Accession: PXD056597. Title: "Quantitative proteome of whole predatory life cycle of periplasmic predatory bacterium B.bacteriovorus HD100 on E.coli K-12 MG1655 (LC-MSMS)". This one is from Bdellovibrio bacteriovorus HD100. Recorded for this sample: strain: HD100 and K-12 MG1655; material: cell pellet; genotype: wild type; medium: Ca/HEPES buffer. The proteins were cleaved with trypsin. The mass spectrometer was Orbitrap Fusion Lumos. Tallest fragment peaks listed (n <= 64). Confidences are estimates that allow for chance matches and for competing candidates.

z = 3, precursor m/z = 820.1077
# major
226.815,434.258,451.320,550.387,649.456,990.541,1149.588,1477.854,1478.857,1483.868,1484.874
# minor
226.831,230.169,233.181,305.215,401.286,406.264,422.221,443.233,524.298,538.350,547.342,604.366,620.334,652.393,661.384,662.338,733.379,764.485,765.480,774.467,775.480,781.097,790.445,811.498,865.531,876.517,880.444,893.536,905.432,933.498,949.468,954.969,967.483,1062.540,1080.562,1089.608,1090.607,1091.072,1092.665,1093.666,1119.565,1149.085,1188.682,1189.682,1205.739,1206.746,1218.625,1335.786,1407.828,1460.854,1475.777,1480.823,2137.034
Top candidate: [+304.2071]-QDNAFSLNGNSIGAINSK[+304.2071]
Match confidence: firm, 99%
Elemental formula: C93[13C]14H174N26[15N]4O35 | Mass error: -3.9 ppm | Bonds covered: 10 of 17 | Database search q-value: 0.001 | From protein: Uncharacterized protein (Bd3554, Q6MHI8) | Location: 56-73 | Observed mass: 2457.301 Da | Residues the ladder does not order: Q1-N3, N8-I12, G13-A14
Marked peaks: 305.215 = whole tag; 451.320 = y1; 538.350 = y2; 652.393 = y3; 662.338 = b3; 733.379 = b4; 765.480 = y4; 876.517 = y6-NH3; 880.444 = b5; 893.536 = y6; 949.468 = b6-H2O; 967.483 = b6; 1062.540 = b7-H2O; 1080.562 = b7; 1189.682 = y9-H2O
Further peaks fit a co-eluting peptide: [+304.2071]-EIGGLTDVVK[+304.2071] [z=2] - 547.342 = b2; 550.387 = y2; 604.366 = b3; 649.456 = y3; 661.384 = b4; 764.485 = y4; 774.467 = b5; 865.531 = y5; 990.541 = b7; 1089.608 = b8; 1188.682 = b9; 1205.739 = y9